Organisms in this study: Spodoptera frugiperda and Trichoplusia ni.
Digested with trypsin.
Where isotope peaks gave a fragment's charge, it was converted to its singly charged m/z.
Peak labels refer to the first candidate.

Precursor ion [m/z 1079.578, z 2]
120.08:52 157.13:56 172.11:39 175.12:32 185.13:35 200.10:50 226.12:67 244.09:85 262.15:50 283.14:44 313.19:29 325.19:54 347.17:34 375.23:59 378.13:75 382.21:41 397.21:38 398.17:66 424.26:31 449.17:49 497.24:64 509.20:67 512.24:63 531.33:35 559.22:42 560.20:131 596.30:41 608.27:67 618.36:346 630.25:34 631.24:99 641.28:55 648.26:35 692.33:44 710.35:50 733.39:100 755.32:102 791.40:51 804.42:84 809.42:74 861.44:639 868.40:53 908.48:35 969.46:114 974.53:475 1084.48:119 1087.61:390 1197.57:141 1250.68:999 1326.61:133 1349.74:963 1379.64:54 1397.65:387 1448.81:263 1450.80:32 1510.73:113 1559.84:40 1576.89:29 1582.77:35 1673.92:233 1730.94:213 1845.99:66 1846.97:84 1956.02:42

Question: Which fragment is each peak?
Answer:
mz,ion
175.12,y1 +R
262.15,y2 +S
375.23,y3 +I
531.33,y5 +GV
618.36,y6 +S
733.39,y7 +D
804.42,y8 +A
861.44,y9 +G
974.53,y10 +L
1087.61,y11 +L
1250.68,y12 +Y
1349.74,y13 +V
1448.81,y14 +V
1673.92,y16 +PQ
1730.94,y17 +G
185.13,b2 +AL
313.19,b3 +Q
710.35,b7
809.42,b8 +V
908.48,b9 +V
1559.84,y15-17
1956.02,y19-18
692.33,b7-18
791.40,b8-18
157.13,a2
226.12,int(PQ)
244.09,int(QD)
283.14,int(GPQ)
325.19,int(PQV)
382.21,int(GPQV)
398.17,int(QDGP)
424.26,int(PQVV)

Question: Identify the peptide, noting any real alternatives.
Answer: ALQDGPQVVYLLGADSGVISR
Chance of being right: 99%

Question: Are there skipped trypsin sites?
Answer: The peptide contains none.

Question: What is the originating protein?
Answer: NADH-ubiquinone oxidoreductase 75 kDa subunit, mitochondrial (LOC113507638, A0A7E5WZL6, Trichoplusia ni), residues 546 to 566; it is shared, with other genes numbering 1.